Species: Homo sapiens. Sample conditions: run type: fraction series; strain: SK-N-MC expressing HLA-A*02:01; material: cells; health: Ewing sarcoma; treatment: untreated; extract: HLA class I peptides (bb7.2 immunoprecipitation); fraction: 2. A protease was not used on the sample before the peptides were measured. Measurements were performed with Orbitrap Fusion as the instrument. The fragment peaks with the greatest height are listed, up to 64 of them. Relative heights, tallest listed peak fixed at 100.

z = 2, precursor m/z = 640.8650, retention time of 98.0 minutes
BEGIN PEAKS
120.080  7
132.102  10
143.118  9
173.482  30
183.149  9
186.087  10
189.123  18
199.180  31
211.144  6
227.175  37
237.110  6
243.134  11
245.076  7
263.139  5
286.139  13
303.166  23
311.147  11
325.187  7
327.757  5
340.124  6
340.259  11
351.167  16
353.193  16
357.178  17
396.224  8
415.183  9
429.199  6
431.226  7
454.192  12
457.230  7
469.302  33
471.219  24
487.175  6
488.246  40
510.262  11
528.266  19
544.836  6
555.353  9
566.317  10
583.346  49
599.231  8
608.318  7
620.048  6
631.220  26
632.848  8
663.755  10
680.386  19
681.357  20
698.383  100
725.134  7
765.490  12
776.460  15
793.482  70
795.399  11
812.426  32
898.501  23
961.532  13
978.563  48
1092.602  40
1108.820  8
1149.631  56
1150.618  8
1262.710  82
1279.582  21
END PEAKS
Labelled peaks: 132.102 (y1 +L), 189.123 (y2 +G), 303.166 (y3 +N), 431.226 (y4 +Q), 488.246 (y5 +G), 698.383 (y7 +PL), 812.426 (y8 +N), 227.175 (b2 +LL), 340.259 (b3 +L), 469.302 (b4 +E), 583.346 (b5 +N), 793.482 (b7 +PL), 978.563 (b9 +GQ), 1092.602 (b10 +N), 1149.631 (b11 +G), 286.139 (y3-NH3), 471.219 (y5-NH3), 681.357 (y7-NH3), 795.399 (y8-NH3), 1150.618 (y11-NH3), 566.317 (b5-NH3), 776.460 (b7-NH3), 961.532 (b9-NH3), 199.180 (a2), 555.353 (a5), 765.490 (a7), 183.149 (internal-PL-CO), 186.087 (internal-GQ), 211.144 (internal-PL), 243.134 (internal-LE), 325.187 (internal-NPL), 357.178 (internal-LEN), 396.224 (internal-PLGQ)
Candidate: LLLENPLGQNGL
Probability correct: 0.99
Modified residues: none; Molecular formula: C57H97N15O18; Protein match: Isoleucine--tRNA ligase, cytoplasmic (IARS1, P41252); Protein positions: 1194-1205; Taxon: Homo sapiens; Precursor neutral mass: 1279.715 Da